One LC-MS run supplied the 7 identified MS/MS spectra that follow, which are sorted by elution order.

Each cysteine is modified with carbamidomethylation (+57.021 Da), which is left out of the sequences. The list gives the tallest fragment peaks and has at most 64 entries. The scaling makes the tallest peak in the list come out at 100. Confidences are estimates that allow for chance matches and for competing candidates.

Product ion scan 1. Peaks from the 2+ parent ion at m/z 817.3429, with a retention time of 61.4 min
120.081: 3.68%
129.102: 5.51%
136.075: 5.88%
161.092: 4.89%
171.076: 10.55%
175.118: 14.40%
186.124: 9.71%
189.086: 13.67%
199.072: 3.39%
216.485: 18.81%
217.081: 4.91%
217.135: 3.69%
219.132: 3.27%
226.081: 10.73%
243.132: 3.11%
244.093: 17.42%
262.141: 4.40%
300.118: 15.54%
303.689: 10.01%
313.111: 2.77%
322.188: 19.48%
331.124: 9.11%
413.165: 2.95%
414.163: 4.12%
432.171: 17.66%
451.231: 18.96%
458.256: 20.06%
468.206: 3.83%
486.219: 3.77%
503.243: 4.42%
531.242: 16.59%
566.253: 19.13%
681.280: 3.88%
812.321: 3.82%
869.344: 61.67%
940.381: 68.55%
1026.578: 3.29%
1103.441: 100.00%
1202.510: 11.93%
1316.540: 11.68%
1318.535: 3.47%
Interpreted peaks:
imm(F): 120.081
imm(Y): 136.075
a2: 161.092
b2-H2O: 171.076
y1: 175.118
b2: 189.086
internal-SE-H2O: 199.072
internal-SE: 217.081
internal-EN-H2O: 226.081
internal-EN: 244.093
b3-H2O: 300.118
internal-SEN-H2O: 313.111
y2: 322.188
internal-SEN: 331.124
b4-H2O: 414.163
b4: 432.171
y3: 451.231
a5: 503.243
b5: 531.242
y4: 566.253
y5: 681.280
y6: 812.321
y7: 869.344
y8: 940.381
y9: 1103.441
y10: 1202.510
First choice: TSENVYAGMDDEFR (99%)
Theoretical neutral mass: 1632.6726 Da
Bonds covered: 11 of 13
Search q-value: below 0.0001
Protein's organism: Streptococcus mutans

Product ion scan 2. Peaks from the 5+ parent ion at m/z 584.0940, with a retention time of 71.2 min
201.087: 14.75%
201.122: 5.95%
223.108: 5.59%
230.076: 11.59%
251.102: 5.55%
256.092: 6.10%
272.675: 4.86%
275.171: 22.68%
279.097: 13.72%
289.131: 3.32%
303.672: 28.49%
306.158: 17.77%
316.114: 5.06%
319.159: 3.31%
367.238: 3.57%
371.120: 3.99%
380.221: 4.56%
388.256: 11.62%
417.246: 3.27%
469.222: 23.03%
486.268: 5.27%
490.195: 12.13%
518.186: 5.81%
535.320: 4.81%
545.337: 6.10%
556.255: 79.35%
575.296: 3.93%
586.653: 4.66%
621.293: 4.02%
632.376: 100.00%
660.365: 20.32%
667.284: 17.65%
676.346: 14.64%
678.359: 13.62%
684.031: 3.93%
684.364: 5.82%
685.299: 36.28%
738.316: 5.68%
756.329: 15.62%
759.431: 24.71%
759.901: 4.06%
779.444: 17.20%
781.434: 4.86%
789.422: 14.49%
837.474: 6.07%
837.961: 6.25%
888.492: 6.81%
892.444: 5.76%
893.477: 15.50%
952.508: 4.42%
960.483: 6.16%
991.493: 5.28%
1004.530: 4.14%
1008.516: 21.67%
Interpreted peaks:
y2-NH3: 289.131
y2: 306.158
y3: 469.222
y4: 556.255
b12-NH3++: 660.365
y5-H2O: 667.284
b18+++: 678.359
y5: 685.299
y6-H2O: 738.316
y6: 756.329
b15++: 837.474
b17++: 952.508
b18-NH3++: 1008.516
First choice: KKDTVSLNLSHISHLTEEQAESYMR (90%)
Theoretical neutral mass: 2915.4447 Da
Bonds covered: 8 of 24
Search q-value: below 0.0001
Protein's organism: Streptococcus mutans
Probable second peptide in the scan: GTDNFPFLGAK, 2+, precursor 583.80. Ions: y3 275.171, y4 388.256, y5 535.320, y6 632.376, y7 779.444

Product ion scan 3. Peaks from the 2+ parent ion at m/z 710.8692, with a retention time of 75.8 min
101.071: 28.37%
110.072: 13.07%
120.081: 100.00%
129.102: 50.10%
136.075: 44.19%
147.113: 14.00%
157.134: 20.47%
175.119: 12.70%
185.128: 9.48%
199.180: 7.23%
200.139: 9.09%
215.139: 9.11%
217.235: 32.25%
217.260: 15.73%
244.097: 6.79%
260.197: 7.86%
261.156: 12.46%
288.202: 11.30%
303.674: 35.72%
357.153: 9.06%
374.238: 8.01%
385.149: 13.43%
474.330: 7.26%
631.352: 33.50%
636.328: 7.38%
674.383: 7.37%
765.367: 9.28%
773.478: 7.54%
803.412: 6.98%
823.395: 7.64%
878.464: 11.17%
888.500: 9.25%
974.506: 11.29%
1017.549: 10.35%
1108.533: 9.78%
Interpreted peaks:
imm(Q): 101.071
imm(F): 120.081
y1-H2O: 129.102
y1: 147.113
a2: 157.134
b2: 185.128
y2: 261.156
y3: 374.238
y5: 636.328
y6: 765.367
y7: 878.464
y9: 1108.533
First choice: LAQTELEDFINK (99%)
Theoretical neutral mass: 1419.7246 Da
Bonds covered: 8 of 11
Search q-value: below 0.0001
Protein's organism: Streptococcus mutans

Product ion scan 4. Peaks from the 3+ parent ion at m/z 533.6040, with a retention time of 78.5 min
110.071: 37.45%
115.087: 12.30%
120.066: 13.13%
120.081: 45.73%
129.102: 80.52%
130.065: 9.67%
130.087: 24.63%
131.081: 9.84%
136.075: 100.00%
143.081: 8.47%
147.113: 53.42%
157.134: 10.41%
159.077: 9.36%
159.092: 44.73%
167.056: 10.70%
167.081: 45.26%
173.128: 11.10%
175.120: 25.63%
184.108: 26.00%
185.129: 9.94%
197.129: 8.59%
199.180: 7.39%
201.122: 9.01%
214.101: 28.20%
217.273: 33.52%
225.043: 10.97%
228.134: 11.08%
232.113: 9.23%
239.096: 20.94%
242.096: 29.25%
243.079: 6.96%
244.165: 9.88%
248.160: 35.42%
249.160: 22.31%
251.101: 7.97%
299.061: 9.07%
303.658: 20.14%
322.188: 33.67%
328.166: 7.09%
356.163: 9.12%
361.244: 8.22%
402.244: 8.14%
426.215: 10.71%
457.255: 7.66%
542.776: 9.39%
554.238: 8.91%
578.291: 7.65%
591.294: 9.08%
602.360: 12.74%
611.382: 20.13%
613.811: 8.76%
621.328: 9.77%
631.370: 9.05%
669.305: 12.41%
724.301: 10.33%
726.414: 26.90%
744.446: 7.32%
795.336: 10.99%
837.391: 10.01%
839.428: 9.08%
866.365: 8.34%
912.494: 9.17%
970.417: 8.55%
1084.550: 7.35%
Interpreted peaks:
imm(H): 110.071
y1-H2O: 129.102
y1-NH3: 130.087
y1: 147.113
imm(W): 159.092
a2: 232.113
b2-H2O: 242.096
b2-NH3: 243.079
y2: 248.160
b3-NH3: 356.163
y3: 361.244
b4-H2O: 426.215
y9++: 542.776
b10-H2O++: 554.238
y10++: 578.291
y5: 611.382
y11++: 613.811
b7-H2O: 669.305
y6: 726.414
y7: 912.494
b9-H2O: 970.417
y9: 1084.550
First choice: QMIAAGDWDHLLTK (99%)
Theoretical neutral mass: 1597.7923 Da
Bonds covered: 9 of 13
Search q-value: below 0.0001
Protein's organism: Streptococcus mutans

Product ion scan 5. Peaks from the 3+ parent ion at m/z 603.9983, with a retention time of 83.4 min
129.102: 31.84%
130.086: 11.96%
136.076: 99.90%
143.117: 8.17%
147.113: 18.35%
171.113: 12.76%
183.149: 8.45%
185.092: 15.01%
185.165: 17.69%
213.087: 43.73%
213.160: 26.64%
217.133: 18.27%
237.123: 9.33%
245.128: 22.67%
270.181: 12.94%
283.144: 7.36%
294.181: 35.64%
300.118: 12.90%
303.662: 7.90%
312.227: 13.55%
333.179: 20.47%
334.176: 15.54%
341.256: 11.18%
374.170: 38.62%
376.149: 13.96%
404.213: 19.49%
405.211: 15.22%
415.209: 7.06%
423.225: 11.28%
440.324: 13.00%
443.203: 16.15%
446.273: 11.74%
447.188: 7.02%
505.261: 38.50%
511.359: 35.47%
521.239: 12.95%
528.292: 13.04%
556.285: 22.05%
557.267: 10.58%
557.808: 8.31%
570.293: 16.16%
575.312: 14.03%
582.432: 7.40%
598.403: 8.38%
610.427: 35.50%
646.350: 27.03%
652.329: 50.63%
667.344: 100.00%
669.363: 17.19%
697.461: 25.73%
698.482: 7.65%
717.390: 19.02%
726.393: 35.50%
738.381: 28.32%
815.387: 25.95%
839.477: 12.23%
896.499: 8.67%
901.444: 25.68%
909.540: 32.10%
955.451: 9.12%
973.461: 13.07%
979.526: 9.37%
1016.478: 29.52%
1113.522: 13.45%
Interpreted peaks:
y1-H2O: 129.102
y1-NH3: 130.086
imm(Y): 136.076
internal-VA-CO: 143.117
y1: 147.113
internal-VA: 171.113
internal-SP: 185.092
internal-LV-CO: 185.165
internal-PD: 213.087
internal-LV: 213.160
internal-PF-CO: 217.133
internal-PF: 245.128
internal-VVA: 270.181
y2: 294.181
internal-SPD: 300.118
internal-LVV: 312.227
y5++: 334.176
b3: 341.256
internal-PFE: 374.170
internal-PDY: 376.149
y3-H2O: 405.211
y3: 423.225
b4: 440.324
b9-H2O++: 446.273
internal-PDYA: 447.188
b5: 511.359
internal-PFEF: 521.239
b10-NH3++: 528.292
y9++: 557.267
y4: 570.293
a6: 582.432
b6: 610.427
y5: 667.344
b7: 697.461
y6: 738.381
y7: 901.444
b9: 909.540
y8: 1016.478
y9: 1113.522
First choice: KLVVAVSPDYAPFEFK (99%)
Theoretical neutral mass: 1808.9713 Da
Bonds covered: 13 of 15
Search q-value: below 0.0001
Protein's organism: Streptococcus mutans
Probable second peptide in the scan: AAYHLLGLGTYFTAGEK, 3+, precursor 604.65. Ions: y3 333.179, y4 404.213, b4 443.203, y5 505.261, b5 556.285, y6 652.329, b7 726.393, y7 815.387, b8 839.477, b9 896.499, y9 973.461

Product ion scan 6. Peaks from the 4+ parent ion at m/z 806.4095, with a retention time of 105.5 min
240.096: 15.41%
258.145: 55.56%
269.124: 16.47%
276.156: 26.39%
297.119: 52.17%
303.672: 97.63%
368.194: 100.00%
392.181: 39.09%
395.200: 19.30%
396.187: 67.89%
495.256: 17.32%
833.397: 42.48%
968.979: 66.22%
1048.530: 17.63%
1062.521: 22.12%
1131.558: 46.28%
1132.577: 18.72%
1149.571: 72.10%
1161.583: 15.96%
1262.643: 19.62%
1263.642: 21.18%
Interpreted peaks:
b3-NH3: 240.096
y2-H2O: 258.145
y2: 276.156
b4-NH3: 297.119
internal-YLD: 392.181
b5-H2O: 395.200
b5-NH3: 396.187
b6-NH3: 495.256
y7: 833.397
y17++: 968.979
y9: 1062.521
b21++: 1131.558
b11-NH3: 1132.577
b11: 1149.571
y11: 1262.643
y11 13C: 1263.642
First choice: QGAGVVYLDVFHPDIMAFLSTKKENADEK (90%)
Theoretical neutral mass: 3221.6067 Da
Bonds covered: 7 of 28
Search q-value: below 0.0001
Protein's organism: Streptococcus mutans

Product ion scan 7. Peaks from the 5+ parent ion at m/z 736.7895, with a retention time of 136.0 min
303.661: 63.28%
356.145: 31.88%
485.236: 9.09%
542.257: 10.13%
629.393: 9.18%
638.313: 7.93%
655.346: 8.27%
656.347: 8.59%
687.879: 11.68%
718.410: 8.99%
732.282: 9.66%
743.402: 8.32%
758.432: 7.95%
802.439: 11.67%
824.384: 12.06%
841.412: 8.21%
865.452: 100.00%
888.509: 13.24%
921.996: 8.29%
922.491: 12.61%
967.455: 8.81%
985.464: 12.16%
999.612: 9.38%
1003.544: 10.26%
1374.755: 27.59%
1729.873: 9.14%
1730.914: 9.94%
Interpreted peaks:
internal-PEE: 356.145
b6: 542.257
y6: 629.393
b7-NH3: 638.313
b7: 655.346
y12++: 687.879
y13-H2O++: 743.402
y7: 758.432
b8-NH3: 824.384
b8: 841.412
y15++: 865.452
y16++: 921.996
y16++ 13C: 922.491
b10-H2O: 967.455
b10: 985.464
y9: 999.612
y12: 1374.755
y15: 1729.873
First choice: NAGDIALWSGIAAGADQIIIPEEPYDIKEVVANVK (90%)
Theoretical neutral mass: 3678.9145 Da
Bonds covered: 10 of 34
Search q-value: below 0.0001
Protein's organism: Streptococcus mutans

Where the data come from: Material from Streptococcus mutans serotype C was analysed. The sample: material: cytoplasmic membrane; medium: Terleckyj defined medium; genotype: wild type. Enzyme: trypsin. Recorded on Q Exactive HF.